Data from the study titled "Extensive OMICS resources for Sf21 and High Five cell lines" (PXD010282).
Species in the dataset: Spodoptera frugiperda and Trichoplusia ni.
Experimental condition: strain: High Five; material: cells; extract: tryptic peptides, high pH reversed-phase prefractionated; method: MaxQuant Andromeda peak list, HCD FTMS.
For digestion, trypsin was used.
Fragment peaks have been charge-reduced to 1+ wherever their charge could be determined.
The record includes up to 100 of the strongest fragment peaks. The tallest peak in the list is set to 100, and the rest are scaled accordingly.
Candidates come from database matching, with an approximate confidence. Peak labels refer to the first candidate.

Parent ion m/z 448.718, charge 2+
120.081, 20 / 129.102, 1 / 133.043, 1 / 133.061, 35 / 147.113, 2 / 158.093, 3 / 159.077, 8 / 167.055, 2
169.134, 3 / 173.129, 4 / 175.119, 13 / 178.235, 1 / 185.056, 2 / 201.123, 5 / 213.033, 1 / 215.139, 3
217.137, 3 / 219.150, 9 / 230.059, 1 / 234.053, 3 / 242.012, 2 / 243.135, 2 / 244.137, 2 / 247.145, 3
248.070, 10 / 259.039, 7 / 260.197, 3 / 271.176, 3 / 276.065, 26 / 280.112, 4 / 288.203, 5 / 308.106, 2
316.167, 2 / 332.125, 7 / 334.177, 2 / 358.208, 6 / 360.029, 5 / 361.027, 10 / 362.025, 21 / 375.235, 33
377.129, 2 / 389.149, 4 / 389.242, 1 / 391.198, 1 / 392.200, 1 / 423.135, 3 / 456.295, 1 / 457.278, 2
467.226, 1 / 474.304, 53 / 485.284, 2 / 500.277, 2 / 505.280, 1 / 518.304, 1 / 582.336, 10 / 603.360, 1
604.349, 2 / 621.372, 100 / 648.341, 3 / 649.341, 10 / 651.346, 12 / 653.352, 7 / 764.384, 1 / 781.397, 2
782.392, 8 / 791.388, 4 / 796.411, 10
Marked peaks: 175.119 (y(1)), 288.203 (y(2)), 375.235 (y(3)), 474.304 (y(4)), 621.372 (y(5)), 781.397 (y(6)), 276.065 (b(2)), 423.135 (b(3)), 158.093 (y(1)-NH3), 271.176 (y(2)-NH3), 358.208 (y(3)-NH3), 456.295 (y(4)-H2O), 457.278 (y(4)-NH3), 603.360 (y(5)-H2O), 604.349 (y(5)-NH3), 764.384 (y(6)-NH3), 248.070 (a(2)), 173.129 (int(SI-CO)), 201.123 (int(SI)), 219.150 (int(FV-CO)), 247.145 (int(FV)), 280.112 (int(C(+57.02)F-CO)), 308.106 (int(C(+57.02)F)), 316.167 (int(FVS-H2O)), 334.177 (int(FVS)), 120.081 (imm. F), 133.043 (imm. C(cam))
Assignment: DC(+57.02)FVSIR, 0.99
Chemical formula: C38H61N11O12S
Explained intensity: 60%
Backbone bonds with an ion: 6 of 6
Neutral mass: 895.421 Da
Order not shown by the fragments: none